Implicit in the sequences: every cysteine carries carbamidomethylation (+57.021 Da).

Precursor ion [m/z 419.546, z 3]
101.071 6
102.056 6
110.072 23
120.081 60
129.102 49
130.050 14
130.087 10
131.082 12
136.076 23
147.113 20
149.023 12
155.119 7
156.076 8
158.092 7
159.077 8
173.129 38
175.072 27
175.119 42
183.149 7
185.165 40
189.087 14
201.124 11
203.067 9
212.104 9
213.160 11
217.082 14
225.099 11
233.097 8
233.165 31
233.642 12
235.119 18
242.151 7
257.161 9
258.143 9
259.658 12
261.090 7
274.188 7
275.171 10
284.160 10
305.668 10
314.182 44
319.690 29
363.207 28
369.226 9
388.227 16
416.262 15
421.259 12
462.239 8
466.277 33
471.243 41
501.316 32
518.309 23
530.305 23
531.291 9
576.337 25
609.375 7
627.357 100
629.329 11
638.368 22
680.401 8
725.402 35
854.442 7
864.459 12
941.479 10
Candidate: DSISESHLNVR, probability 99%
PTMs: none
Formula: C51H85N17O20
Theoretical neutral mass: 1255.6157 Da
Matched intensity: 30%
Source protein: Aminomethyltransferase (DPMN_118323, A0A9D4JLT0)
Protein positions: 57-67
Precursor neutral mass: 1255.616 Da
Peaks accounted for:
102.056,imm. E
110.072,imm. H
158.092,y1-NH3
175.072,a2
175.119,y1
203.067,b2
257.161,y2-NH3
274.188,y2
319.690,y5 2+
363.207,y6 2+
388.227,y3
462.239,y8-H2O 2+
471.243,y8 2+
501.316,y4
638.368,y5
725.402,y6
854.442,y7
941.479,y8

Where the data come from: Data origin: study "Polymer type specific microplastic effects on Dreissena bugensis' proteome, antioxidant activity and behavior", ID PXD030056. The sample is from Dreissena rostriformis bugensis. The sample: material: digestive gland. Enzyme used for proteolysis: trypsin. Spectrometer: Q Exactive HF-X.